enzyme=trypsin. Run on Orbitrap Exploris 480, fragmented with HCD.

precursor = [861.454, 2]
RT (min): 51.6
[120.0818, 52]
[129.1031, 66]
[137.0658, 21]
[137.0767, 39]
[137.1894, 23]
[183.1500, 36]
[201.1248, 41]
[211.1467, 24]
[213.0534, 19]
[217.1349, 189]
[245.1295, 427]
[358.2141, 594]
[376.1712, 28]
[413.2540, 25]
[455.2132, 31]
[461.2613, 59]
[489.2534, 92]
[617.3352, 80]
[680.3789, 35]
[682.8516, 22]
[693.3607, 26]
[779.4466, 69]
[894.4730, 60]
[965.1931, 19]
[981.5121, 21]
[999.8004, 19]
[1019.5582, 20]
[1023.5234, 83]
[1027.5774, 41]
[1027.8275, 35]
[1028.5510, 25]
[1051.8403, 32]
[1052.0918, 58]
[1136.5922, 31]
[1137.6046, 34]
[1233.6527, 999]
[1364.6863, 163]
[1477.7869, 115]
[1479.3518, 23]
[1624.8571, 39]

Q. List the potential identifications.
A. PFLMPIEDVFSITGR
Probability: 99%

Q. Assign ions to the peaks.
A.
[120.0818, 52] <imm. F>
[129.1031, 66] <?>
[137.0658, 21] <?>
[137.0767, 39] <?>
[137.1894, 23] <?>
[183.1500, 36] <int PI-CO>
[201.1248, 41] <int SI>
[211.1467, 24] <int PI>
[213.0534, 19] <?>
[217.1349, 189] <a2>
[245.1295, 427] <b2>
[358.2141, 594] <b3>
[376.1712, 28] <?>
[413.2540, 25] <?>
[455.2132, 31] <int PIED>
[461.2613, 59] <a4>
[489.2534, 92] <b4>
[617.3352, 80] <y11++>
[680.3789, 35] <y6>
[682.8516, 22] <y12++>
[693.3607, 26] <?>
[779.4466, 69] <y7>
[894.4730, 60] <y8>
[965.1931, 19] <?>
[981.5121, 21] <?>
[999.8004, 19] <?>
[1019.5582, 20] <?>
[1023.5234, 83] <y9>
[1027.5774, 41] <?>
[1027.8275, 35] <?>
[1028.5510, 25] <?>
[1051.8403, 32] <?>
[1052.0918, 58] <?>
[1136.5922, 31] <y10>
[1137.6046, 34] <y10 iso1>
[1233.6527, 999] <y11>
[1364.6863, 163] <y12>
[1477.7869, 115] <y13>
[1479.3518, 23] <?>
[1624.8571, 39] <y14>

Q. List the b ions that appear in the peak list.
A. b2, b3 and b4.